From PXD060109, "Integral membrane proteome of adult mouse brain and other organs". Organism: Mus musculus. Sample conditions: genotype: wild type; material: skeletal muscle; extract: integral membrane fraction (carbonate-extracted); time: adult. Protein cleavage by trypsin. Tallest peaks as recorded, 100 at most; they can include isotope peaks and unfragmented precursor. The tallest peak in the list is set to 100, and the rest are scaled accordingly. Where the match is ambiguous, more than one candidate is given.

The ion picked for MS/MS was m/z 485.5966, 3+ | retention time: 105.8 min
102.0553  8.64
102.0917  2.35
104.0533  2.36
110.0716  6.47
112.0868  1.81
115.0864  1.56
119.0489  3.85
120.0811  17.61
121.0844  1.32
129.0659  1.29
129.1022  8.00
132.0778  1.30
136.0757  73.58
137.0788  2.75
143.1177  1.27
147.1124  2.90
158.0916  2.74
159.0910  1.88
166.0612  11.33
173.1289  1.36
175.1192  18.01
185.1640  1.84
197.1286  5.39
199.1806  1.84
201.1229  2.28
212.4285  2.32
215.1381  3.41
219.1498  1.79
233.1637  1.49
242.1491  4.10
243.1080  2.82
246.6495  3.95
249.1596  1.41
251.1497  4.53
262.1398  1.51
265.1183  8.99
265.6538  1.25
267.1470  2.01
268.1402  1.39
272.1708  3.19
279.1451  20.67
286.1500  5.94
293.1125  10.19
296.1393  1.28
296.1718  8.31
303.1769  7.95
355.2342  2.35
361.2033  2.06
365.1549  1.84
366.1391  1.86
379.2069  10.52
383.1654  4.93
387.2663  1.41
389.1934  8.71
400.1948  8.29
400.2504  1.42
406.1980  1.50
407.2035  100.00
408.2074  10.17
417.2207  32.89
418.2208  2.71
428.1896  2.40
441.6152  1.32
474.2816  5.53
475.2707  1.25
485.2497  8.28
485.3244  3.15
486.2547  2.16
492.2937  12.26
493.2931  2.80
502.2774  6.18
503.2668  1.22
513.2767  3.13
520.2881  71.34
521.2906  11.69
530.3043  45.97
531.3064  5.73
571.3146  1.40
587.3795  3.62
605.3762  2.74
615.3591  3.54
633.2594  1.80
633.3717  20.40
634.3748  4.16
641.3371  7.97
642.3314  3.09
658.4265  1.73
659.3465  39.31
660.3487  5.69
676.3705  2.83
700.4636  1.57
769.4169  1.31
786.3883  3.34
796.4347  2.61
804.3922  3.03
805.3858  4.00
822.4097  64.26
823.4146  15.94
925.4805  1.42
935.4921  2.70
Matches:
1. [Formyl]-HLQIIYEINQR (90%)
Mods: formylation on the N-terminus
Chemical formula: C65H103N19O19
Calculated monoisotopic mass: 1453.7678 Da
Share of listed intensity explained: 82%
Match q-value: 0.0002
Neutral mass: 1453.768 Da
Order taken from the database: none
Labelled peaks:
102.06 immonium E
110.07 immonium H
112.09 immonium R-NH3
136.08 immonium Y
137.08 immonium Y 13C
158.09 y1-NH3
166.06 b1
175.12 y1
242.15 int. LQ
243.11 int. NQ
251.15 a2
265.12 int. YE-CO
265.65 y4²⁺
279.15 b2
286.15 y2-NH3
293.11 int. YE
303.18 y2
355.23 int. LQI
379.21 a3
389.19 b3-H2O
400.19 y3-NH3
406.20 int. IYE
407.20 b3
408.21 b3 13C
417.22 y3
418.22 y3 13C
492.29 a4
493.29 a4 13C
502.28 b4-H2O
513.28 y4-NH3
520.29 b4
521.29 b4 13C
530.30 y4
531.31 y4 13C
605.38 a5
615.36 b5-H2O
633.37 b5
634.37 b5 13C
641.34 y5-H2O
659.35 y5
660.35 y5 13C
796.43 b6
804.39 y6-H2O
805.39 y6-NH3
822.41 y6
823.41 y6 13C
925.48 b7
935.49 y7